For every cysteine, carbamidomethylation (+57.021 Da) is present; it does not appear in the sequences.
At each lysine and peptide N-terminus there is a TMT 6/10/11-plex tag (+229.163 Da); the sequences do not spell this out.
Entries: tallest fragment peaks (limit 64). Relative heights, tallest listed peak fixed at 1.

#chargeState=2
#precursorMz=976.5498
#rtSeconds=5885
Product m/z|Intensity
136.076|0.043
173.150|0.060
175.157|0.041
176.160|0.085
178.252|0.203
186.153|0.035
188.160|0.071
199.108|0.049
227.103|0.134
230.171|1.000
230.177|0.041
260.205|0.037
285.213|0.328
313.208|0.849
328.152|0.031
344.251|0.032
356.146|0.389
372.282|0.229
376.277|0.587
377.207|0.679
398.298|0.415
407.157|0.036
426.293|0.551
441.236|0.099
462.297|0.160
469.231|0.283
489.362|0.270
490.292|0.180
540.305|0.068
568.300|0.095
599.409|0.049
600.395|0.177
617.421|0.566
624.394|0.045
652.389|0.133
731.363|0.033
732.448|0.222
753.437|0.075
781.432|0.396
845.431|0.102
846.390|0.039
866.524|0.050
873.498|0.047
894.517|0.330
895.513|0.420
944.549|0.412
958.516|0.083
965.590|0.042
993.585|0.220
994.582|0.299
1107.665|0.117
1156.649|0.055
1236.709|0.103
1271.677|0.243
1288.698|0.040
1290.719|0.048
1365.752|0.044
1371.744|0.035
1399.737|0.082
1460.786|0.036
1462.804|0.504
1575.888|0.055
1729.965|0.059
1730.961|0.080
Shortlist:
#1 M[Oxidation]IPEEIVYDQIK | 99%
Modified residues: oxidation on M1 | Chemical formula: C83[13C]8H148N16[15N]2O26S | Calculated mass: 1951.0742 Da | Mass error: +5.6 ppm | Bonds covered: 11 of 11 | Species: Desulfitobacterium hafniense | Order not fixed by the main ion series: none
Assigned peaks: y1 (376.277); y2 (489.362); y3 (617.421); y4 (732.448); y5 (895.513); y6 (994.582); y7 (1107.665); y8 (1236.709); y9 (1365.752); y10 (1462.804); y11 (1575.888); b1 (377.207); b2 (490.292); b5 (845.431); b6 (958.516); y3-H2O (599.409); y3-NH3 (600.395); b2-CH4SO (426.293); b4-CH4SO (652.389); b5-CH4SO (781.432); b6-CH4SO (894.517); b7-CH4SO (993.585); b8-CH4SO (1156.649); b9-CH4SO (1271.677); b10-CH4SO (1399.737); a2 (462.297); prec-CH4SO++ (944.549); int(PEE) (356.146); int(YDQ) (407.157); int(IPEE) (469.231); int(PEEIV) (568.300); int(PEEIVY) (731.363); immonium Y (136.076); whole tag (230.171)

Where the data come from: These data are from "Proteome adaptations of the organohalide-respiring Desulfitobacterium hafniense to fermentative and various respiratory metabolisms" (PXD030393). Biological source: Desulfitobacterium hafniense DCB-2. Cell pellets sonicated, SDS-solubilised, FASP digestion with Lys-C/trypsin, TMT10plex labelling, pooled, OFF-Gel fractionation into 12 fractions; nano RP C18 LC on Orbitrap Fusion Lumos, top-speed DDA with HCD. The sample: strain: DCB-2; material: cells; extract: OFF-Gel peptide fraction; fraction: 01. Peptides were produced with trypsin as the protease. Measured on Orbitrap Fusion Lumos (HCD).